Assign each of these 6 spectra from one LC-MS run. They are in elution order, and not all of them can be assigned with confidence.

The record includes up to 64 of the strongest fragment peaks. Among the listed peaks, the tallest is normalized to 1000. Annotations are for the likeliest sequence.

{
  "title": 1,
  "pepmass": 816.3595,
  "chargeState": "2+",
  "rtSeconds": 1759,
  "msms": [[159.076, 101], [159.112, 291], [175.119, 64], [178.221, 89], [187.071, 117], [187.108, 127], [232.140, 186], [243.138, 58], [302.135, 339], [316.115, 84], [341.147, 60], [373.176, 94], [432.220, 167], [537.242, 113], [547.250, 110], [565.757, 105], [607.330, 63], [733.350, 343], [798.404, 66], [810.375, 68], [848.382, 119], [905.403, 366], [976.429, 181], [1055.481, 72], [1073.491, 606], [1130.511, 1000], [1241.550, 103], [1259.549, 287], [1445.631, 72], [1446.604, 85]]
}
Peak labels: 159.08 -> internal-DA-CO | 159.11 -> a2 | 175.12 -> y1 | 187.07 -> internal-DA | 187.11 -> b2 | 232.14 -> y2 | 302.14 -> b3 | 316.12 -> internal-DAE | 341.15 -> internal-PAGD | 373.18 -> b4 | 432.22 -> y4 | 537.24 -> y11 2+ | 547.25 -> y5 | 565.76 -> y12 2+ | 733.35 -> y7 | 848.38 -> y8 | 905.40 -> y9 | 976.43 -> y10 | 1055.48 -> y11-H2O | 1073.49 -> y11 | 1130.51 -> y12 | 1241.55 -> y13-H2O | 1259.55 -> y13 | 1445.63 -> y15
Peptide call: SVDAEGPAGDSVDAEGR, probability 99%

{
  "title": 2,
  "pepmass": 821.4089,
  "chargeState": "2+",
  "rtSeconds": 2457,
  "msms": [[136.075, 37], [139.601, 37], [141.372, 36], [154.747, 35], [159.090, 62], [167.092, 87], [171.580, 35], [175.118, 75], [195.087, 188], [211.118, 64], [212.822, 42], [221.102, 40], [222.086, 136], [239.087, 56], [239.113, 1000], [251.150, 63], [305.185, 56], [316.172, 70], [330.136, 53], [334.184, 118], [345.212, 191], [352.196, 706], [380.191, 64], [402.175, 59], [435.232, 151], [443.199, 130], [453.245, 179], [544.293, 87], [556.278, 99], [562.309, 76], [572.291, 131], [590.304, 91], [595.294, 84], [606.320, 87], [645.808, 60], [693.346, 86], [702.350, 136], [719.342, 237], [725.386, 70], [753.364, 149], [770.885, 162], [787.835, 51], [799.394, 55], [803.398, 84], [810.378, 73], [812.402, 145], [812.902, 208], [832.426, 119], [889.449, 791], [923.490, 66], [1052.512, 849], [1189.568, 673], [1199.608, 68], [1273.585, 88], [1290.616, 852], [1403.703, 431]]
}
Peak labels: 136.08 -> imm. Y | 175.12 -> y1 | 211.12 -> a2 | 221.10 -> b2-H2O | 239.11 -> b2 | 251.15 -> internal-HL | 334.18 -> b3-H2O | 352.20 -> b3 | 402.18 -> internal-THY | 435.23 -> b4-H2O | 443.20 -> y4 | 453.25 -> b4 | 556.28 -> y5 | 562.31 -> a5 | 572.29 -> b5-H2O | 590.30 -> b5 | 595.29 -> y10 2+ | 645.81 -> y11 2+ | 693.35 -> y12-H2O 2+ | 702.35 -> y12 2+ | 719.34 -> y6 | 753.36 -> b6 | 770.89 -> y13 2+ | 810.38 -> b7 | 812.40 -> parent-H2O 2+ | 812.90 -> parent-NH3 2+ | 832.43 -> y7 | 889.45 -> y8 | 1052.51 -> y9 | 1189.57 -> y10 | 1199.61 -> b10 | 1273.59 -> y11-NH3 | 1290.62 -> y11 | 1403.70 -> y12
Peptide call: THLTHYGIYLGD[Dehydrated]NR, probability 85%

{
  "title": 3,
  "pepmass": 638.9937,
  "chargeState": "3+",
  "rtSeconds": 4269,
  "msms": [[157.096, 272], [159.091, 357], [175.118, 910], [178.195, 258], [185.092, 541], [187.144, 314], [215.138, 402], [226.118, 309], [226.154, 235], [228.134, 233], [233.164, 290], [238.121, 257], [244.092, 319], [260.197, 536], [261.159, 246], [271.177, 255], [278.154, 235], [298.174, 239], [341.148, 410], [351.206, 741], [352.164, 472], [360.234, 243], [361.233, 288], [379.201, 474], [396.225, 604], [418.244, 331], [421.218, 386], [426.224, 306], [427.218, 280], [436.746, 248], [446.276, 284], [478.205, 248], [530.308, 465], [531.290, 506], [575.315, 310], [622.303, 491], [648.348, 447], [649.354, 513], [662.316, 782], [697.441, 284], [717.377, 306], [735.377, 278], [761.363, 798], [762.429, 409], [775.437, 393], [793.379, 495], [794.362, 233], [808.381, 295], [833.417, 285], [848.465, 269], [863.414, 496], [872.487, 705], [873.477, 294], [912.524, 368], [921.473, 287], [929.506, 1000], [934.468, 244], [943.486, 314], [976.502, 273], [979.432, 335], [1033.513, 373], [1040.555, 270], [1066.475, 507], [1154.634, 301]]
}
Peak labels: 159.09 -> imm. W | 260.20 -> y2 | 298.17 -> internal-PSL | 341.15 -> internal-PQD | 421.22 -> b4 | 427.22 -> internal-PSLE | 436.75 -> y7 2+ | 446.28 -> y3 | 478.21 -> internal-HPQD | 575.32 -> y4 | 662.32 -> b13-NH3 2+ | 761.36 -> b7 | 775.44 -> y6 | 872.49 -> y7 | 929.51 -> y8 | 1040.56 -> y9-NH3 | 1154.63 -> y10
Peptide call: VPSHPQDPQGPSLEWLK, probability 99%

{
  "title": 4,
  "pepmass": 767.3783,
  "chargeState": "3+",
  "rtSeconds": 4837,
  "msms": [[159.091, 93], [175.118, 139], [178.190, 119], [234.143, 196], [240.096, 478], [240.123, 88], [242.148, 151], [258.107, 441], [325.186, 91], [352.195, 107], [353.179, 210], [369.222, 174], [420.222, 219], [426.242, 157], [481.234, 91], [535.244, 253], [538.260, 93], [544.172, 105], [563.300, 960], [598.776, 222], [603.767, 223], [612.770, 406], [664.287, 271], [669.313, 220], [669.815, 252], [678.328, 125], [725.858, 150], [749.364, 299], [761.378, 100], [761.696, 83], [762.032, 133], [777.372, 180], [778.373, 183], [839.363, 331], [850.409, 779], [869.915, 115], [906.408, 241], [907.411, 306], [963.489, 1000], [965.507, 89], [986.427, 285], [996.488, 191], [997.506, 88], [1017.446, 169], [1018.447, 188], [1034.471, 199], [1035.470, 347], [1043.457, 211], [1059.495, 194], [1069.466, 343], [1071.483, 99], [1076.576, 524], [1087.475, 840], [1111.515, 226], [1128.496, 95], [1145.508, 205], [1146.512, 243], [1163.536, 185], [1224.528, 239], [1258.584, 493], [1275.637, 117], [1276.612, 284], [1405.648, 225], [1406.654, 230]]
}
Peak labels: 175.12 -> y1 | 352.20 -> y3-NH3 | 369.22 -> y3 | 426.24 -> y4 | 535.24 -> b9-H2O 2+ | 544.17 -> b4 | 563.30 -> y5 | 603.77 -> b10-H2O 2+ | 612.77 -> b10 2+ | 669.31 -> b11 2+ | 669.82 -> b11 2+ isotope | 678.33 -> y6 | 725.86 -> b12 2+ | 749.36 -> y7 | 761.38 -> parent-H2O 3+ | 761.70 -> parent-NH3 3+ | 762.03 -> parent-NH3 3+ isotope | 839.36 -> b7 | 850.41 -> y8 | 963.49 -> y9 | 986.43 -> b8 | 1069.47 -> b9-H2O | 1076.58 -> y10 | 1087.48 -> b9 | 1224.53 -> b10
Peptide call: C[Pyro-carbamidomethyl]EDRPVVFTHLLTADHGPPR, probability 70%

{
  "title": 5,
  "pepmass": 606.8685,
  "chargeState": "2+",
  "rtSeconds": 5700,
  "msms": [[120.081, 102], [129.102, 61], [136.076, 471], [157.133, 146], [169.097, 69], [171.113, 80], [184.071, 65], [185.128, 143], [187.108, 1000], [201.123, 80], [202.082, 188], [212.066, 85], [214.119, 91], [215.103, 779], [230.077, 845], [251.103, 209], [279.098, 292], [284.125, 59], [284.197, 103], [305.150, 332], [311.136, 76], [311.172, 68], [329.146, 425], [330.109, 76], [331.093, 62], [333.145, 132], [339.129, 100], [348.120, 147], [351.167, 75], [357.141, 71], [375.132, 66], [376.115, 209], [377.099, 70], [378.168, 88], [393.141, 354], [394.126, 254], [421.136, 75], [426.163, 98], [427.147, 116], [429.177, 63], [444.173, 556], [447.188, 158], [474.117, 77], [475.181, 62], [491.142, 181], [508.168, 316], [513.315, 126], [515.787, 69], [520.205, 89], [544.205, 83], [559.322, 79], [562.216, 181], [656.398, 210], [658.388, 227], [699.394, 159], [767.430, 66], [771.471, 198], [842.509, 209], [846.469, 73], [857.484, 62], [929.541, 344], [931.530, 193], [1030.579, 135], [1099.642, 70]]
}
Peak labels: 171.11 -> b2 | 201.12 -> y2-H2O | 284.20 -> b3 | 559.32 -> y5 | 658.39 -> y6 | 771.47 -> y7 | 842.51 -> y8 | 929.54 -> y9 | 1099.64 -> y11
Peptide call: LGLSAIVRPSSI, probability 90%

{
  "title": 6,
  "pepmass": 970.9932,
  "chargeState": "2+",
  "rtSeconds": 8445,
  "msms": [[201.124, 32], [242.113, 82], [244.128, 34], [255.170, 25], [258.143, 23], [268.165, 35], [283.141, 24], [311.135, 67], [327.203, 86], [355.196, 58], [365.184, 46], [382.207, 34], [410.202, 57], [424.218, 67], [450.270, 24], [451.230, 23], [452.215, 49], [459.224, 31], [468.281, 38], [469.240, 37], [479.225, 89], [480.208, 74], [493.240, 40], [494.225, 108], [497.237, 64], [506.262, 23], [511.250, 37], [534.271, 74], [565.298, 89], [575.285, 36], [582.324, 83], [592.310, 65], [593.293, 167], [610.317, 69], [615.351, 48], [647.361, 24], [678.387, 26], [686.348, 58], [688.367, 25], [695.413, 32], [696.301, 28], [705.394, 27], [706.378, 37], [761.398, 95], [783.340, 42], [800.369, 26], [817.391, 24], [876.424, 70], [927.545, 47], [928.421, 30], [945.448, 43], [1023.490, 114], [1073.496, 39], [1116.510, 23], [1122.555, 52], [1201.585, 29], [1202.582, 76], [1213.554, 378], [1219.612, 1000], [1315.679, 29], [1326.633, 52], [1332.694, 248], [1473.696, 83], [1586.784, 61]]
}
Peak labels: 242.11 -> b3 | 327.20 -> a4 | 355.20 -> b4 | 450.27 -> b5-H2O | 468.28 -> b5 | 615.35 -> b6 | 696.30 -> y6 | 783.34 -> y7 | 1116.51 -> y10 | 1213.55 -> y11 | 1326.63 -> y12 | 1473.70 -> y13 | 1586.78 -> y14
Peptide call: SPGIIFIPGYLSYMN[Ammonia-loss]GTK, probability 30%

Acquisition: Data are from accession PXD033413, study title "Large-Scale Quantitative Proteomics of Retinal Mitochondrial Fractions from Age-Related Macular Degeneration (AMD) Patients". Biological source: Homo sapiens. Experimental condition: material: retinal pigment epithelium, organelle-enriched fraction; clinical group: no AMD (Minnesota Grading System stage 1). Proteolysis was carried out with trypsin. Acquisition instrument: Orbitrap Fusion Lumos.